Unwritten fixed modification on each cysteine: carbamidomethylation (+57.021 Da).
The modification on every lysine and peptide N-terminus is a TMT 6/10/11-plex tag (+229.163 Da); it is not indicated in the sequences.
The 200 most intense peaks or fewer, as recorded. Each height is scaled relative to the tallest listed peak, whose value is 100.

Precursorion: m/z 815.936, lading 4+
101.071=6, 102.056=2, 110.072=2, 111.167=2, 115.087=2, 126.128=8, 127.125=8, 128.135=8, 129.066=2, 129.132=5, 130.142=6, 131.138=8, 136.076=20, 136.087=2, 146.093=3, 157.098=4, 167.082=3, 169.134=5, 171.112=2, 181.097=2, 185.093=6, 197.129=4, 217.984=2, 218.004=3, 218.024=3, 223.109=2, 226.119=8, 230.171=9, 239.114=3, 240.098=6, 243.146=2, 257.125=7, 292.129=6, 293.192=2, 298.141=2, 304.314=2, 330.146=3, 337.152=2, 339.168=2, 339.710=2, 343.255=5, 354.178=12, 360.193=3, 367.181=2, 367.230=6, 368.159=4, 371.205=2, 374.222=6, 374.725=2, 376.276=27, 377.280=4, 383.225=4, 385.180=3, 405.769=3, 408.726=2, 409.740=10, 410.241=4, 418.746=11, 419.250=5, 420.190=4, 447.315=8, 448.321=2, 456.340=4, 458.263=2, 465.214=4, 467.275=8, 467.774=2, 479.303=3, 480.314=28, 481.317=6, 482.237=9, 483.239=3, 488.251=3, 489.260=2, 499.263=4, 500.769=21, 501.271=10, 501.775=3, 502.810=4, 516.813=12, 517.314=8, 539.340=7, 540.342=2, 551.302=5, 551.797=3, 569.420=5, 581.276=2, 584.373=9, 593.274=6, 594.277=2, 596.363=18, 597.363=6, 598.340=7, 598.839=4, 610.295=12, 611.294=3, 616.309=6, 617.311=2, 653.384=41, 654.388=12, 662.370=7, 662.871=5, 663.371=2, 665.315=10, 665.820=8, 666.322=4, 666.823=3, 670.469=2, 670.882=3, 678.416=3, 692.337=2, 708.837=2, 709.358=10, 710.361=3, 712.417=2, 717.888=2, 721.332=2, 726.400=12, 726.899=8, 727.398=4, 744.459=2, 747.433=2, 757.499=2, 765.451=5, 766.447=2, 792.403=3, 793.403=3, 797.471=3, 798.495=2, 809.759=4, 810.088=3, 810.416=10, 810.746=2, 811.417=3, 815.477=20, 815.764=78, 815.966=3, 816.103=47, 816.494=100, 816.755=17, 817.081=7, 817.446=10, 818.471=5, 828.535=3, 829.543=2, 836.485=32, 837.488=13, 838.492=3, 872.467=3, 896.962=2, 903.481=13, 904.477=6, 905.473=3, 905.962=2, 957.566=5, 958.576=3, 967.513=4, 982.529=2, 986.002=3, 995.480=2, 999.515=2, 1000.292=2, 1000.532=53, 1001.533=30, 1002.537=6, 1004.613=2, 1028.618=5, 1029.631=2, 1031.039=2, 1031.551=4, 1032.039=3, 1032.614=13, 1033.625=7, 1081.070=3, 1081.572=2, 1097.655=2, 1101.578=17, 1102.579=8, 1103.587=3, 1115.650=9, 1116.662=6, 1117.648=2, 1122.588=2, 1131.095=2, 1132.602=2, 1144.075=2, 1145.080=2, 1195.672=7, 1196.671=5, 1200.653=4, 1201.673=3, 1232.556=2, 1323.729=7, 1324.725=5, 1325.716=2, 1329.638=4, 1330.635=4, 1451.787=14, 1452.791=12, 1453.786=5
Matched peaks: 101.071: Imm-Q, 110.072: Imm-H, 126.128: reporter ion, 127.125: reporter ion, 128.135: reporter ion, 129.132: reporter ion, 130.142: reporter ion, 131.138: reporter ion, 136.076: Imm-Y, 157.098: int. PS-CO, 167.082: int. PS-H2O, 169.134: int. PV-CO, 185.093: int. PS, 197.129: int. PV, 226.119: int. QP, 230.171: intact tag, 257.125: int. QQ, 292.129: int. YQ, 339.710: b4++, 354.178: int. QQP, 360.193: int. PVY, 367.230: b1, 374.222: b5-H2O++, 374.725: b5-H2O++ isotope, 376.276: y1, 377.280: y1 isotope, 383.225: b5++, 408.726: y5++, 409.740: b6-H2O++, 410.241: b6-H2O++ isotope, 418.746: b6++, 419.250: b6++ isotope, 420.190: int. YQQ, 458.263: b7-H2O++, 467.275: b7++, 467.774: b7++ isotope, 480.314: b2, 481.317: b2 isotope, 482.237: int. QQPQ, 483.239: int. QQPQ isotope, 488.251: int. PVYQ, 500.769: y7++, 501.271: y7++ isotope, 501.775: y7++ 2nd isotope, 516.813: b8++, 517.314: b8++ isotope, 539.340: y2, 540.342: y2 isotope, 596.363: y3, 597.363: y3 isotope, 598.340: b9++, 598.839: b9++ isotope, 610.295: int. PQQQQ, 611.294: int. PQQQQ isotope, 616.309: int. PVYQQ, 617.311: int. PVYQQ isotope, 653.384: y4, 654.388: y4 isotope, 662.370: b10++, 662.871: b10++ isotope, 663.371: b10++ 2nd isotope, 678.416: b4, 717.888: b11-NH3++, 726.400: b11++, 726.899: b11++ isotope, 727.398: b11++ 2nd isotope, 747.433: b5-H2O, 765.451: b5, 766.447: b5 isotope, 818.471: b6-H2O, 836.485: b6, 837.488: b6 isotope, 838.492: b6 2nd isotope, 896.962: y14-NH3++, 903.481: y6, 904.477: y6 isotope, 905.473: y6 2nd isotope, 982.529: y7-H2O, 1000.532: y7, 1001.533: y7 isotope, 1002.537: y7 2nd isotope, 1004.613: a8, 1031.039: b16++, 1032.614: b8, 1033.625: b8 isotope, 1101.578: y8, 1102.579: y8 isotope, 1103.587: y8 2nd isotope, 1122.588: b18-NH3++, 1131.095: b18++, 1195.672: b9, 1196.671: b9 isotope, 1200.653: y9, 1323.729: b10, 1324.725: b10 isotope, 1451.787: b11, 1452.791: b11 isotope, 1453.786: b11 2nd isotope
Proposed peptide: HIPTSAPVYQQPQQQQVTPSYGGYK
Probability: 0.99
Lower-ranked matches: none in contention
Modifications: only the fixed ones; Molecular formula: C142[13C]8H228N36[15N]2O43; Calculated mass: 3259.7032 Da; Matched intensity: 58%; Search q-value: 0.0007; Protein's organism: Rattus norvegicus; Residues the ladder does not order: P3-T4, P12-Q16

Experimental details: The biological source of the sample is Rattus norvegicus. Recorded for this sample: material: adenohypophysis; multiplexed conditions: negative control and GnRH (gonadorelin) treated. Digestion protease: trypsin. Tandem mass spectra were obtained on Q Exactive HF by means of HCD fragmentation.